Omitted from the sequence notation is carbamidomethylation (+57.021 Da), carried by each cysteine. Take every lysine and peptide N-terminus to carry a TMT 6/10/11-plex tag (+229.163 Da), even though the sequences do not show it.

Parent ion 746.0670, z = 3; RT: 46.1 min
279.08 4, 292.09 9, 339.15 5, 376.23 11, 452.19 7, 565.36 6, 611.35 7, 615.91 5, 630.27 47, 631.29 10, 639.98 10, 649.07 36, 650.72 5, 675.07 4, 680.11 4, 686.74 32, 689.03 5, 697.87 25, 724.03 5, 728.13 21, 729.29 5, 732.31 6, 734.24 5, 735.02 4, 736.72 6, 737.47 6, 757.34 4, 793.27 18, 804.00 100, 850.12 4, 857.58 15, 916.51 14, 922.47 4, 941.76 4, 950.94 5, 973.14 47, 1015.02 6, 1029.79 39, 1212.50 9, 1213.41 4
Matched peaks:
- 292.09: y2
- 630.27: y5
- 728.13: b5
- 697.87: b11++
- 804.00: b13++
- 916.51: b15++
- 973.14: b16++
- 1029.79: b17++
- 611.35: b4-H2O
- 689.03: b11-H2O++
- 631.29: y5 M+1
- 729.29: b5 M+1
Potential peptides:
1. VNGEVSHVDIDVLPQIIC [high]
Modified residues: only the fixed ones | Bonds covered: 6 of 17 | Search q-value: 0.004 | From protein: Band 4.1-like protein 2 (EPB41L2, O43491) | Residues: 849-866 | Order taken from the database: V1-V5, S6-D11, V12-L13, P14-Q15

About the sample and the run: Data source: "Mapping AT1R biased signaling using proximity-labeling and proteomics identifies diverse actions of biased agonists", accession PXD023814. Sample source (organism): Homo sapiens. Sample conditions: material: cells (streptavidin-enriched proximity-labeled proteins); genotype: doxycycline-inducible AT1R-APEX overexpression; extract: biotin-streptavidin enrichment; method: TMT multiplexed labeling, Orbitrap. Protease for the digest: trypsin. Fragment ions were generated by CID. Fragment masses are of low resolution, good to about 0.5 m/z.